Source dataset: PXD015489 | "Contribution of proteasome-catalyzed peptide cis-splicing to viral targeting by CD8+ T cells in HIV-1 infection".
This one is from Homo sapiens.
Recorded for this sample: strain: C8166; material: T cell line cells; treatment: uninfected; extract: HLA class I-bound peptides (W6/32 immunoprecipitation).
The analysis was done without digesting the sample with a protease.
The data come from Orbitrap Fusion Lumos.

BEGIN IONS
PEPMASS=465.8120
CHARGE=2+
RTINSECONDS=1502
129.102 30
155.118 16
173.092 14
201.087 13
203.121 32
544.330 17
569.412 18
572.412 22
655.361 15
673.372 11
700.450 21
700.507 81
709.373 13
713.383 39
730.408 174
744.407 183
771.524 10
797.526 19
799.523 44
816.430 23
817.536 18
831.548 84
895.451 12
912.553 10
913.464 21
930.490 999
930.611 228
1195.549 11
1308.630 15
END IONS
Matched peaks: {"a2": 203.121, "y5": 572.412, "y6": 700.507, "a7": 771.524, "b7": 799.523, "y7": 831.548, "p": 930.611}
Suggested sequence: VMKKKALL (confidence 90%)
Precursor error: -0.2 ppm | Matched intensity: 23% | Cleavages seen: 4 of 7 | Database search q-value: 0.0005